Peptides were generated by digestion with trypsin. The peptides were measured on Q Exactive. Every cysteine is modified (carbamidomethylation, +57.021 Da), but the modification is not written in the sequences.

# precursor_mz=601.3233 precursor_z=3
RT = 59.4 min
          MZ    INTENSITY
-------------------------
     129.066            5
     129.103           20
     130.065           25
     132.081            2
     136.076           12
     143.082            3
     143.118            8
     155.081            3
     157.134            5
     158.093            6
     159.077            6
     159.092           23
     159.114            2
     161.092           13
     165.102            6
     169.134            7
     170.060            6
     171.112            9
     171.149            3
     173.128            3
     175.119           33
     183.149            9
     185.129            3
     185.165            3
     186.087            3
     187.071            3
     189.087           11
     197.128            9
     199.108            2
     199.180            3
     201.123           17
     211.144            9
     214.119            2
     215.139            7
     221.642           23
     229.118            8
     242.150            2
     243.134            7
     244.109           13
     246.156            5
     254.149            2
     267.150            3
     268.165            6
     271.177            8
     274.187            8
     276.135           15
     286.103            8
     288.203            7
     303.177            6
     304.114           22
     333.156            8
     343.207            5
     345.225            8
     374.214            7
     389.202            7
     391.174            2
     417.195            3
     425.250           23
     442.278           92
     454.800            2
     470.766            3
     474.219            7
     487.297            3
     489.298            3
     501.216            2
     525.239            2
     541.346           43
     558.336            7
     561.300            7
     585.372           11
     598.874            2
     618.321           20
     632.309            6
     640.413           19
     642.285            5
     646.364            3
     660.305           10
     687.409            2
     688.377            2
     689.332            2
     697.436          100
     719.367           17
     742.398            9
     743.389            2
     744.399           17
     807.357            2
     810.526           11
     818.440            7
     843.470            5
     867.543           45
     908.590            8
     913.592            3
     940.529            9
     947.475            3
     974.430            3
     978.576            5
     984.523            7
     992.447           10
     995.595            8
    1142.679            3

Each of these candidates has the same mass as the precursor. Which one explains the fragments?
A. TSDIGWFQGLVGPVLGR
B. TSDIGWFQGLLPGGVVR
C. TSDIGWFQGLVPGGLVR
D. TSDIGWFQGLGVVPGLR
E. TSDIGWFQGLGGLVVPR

Which one? D, TSDIGWFQGLGVVPGLR. b and y ions that find a matching peak: 16 for A, 15 for B, 14 for C, 19 for D and 14 for E.

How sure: 0.99
Peak labels: y7 = 697.44, y4 = 442.28, y9 = 867.54, y5 = 541.35, y1 = 175.12, W immonium = 159.09, y4-17 = 425.25, y4(2+) = 221.64, b3 = 304.11, y6 = 640.41, internal-DI-28 = 201.12, internal-FQ = 276.14, a2 = 161.09, internal-GW = 244.11, b2 = 189.09, y8 = 810.53, b6 = 660.31, b9 = 992.45, internal-VP = 197.13, internal-IG = 171.11, internal-FQG = 333.16, y3 = 345.23, internal-IG-28 = 143.12, y10 = 995.60, y5(2+) = 271.18, b3-18 = 286.10, internal-DI = 229.12, internal-VP-28 = 169.13, y2 = 288.20, b5 = 474.22, a4 = 389.20, internal-PGL = 268.17, a6 = 632.31, y1-17 = 158.09, b6-18 = 642.29, y10-17 = 978.58, internal-QG = 186.09, internal-PG = 155.08, y11 = 1142.68, b4 = 417.20, b9-18 = 974.43, internal-VPG = 254.15, internal-GWF = 391.17
Probable second peptide in the scan: YGLVNVLTPVGEALAGAR, 3+, precursor 600.67. Ions: y2 = 246.16, y3 = 303.18, y4 = 374.21, y5 = 487.30, y6 = 558.34, y8 = 744.40, y9 = 843.47